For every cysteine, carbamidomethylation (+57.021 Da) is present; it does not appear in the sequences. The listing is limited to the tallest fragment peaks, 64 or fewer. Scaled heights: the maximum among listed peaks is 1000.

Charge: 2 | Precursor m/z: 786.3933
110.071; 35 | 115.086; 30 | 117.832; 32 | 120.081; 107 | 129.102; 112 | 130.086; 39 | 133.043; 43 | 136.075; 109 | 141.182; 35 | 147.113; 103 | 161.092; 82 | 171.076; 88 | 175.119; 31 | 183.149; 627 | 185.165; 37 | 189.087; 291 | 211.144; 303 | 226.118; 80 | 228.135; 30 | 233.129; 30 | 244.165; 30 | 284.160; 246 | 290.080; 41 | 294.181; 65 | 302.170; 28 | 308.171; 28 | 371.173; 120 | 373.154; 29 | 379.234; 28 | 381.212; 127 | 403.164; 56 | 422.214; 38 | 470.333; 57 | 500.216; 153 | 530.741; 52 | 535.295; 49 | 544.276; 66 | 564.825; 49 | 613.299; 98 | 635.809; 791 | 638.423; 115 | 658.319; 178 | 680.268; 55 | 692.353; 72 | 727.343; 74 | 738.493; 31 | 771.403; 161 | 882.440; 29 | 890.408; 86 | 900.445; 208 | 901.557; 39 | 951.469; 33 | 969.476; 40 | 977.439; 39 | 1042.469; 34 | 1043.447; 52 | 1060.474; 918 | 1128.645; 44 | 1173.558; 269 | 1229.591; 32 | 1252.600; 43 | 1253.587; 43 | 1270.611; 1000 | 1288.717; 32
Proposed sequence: TSIPICEINYSFK
Assignment confidence: 99%
Alternative assignments: none in contention
PTMs: only the fixed ones | Chemical formula: C71H110N16O22S | Mass error: +1.2 ppm | Bonds covered: 11 of 12 | Protein match: Seed maturation protein PM22 (PM22, Q9XER5) | Cleavage: one end was not made by the enzyme
Ion assignments:
120.081	immonium F
129.102	y1-H2O
130.086	y1-NH3
133.043	immonium C(cam)
136.075	immonium Y
147.113	y1
161.092	a2
171.076	b2-H2O
183.149	int IP-CO
189.087	b2
211.144	int IP
228.135	int IN
284.160	b3-H2O
290.080	int CE
294.181	y2
302.170	b3
371.173	int PIC
381.212	y3
403.164	int ICE
500.216	int PICE
530.741	y8++
544.276	y4
613.299	int PICEI
635.809	y10++
658.319	y5
692.353	y11++
727.343	int PICEIN
771.403	y6
882.440	y7-H2O
900.445	y7
1042.469	y8-H2O
1043.447	y8-NH3
1060.474	y8
1173.558	y9
1252.600	y10-H2O
1253.587	y10-NH3
1270.611	y10

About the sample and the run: Sample conditions: organism: Glycine max; material: soybean protein isolate; extract: alkaline extraction, acid precipitation, soluble at pH 7.2, ultrafiltration 3 kDa. Enzymatic digestion was performed using trypsin. Fragment spectra were generated by HCD and measured on Orbitrap Exploris 480.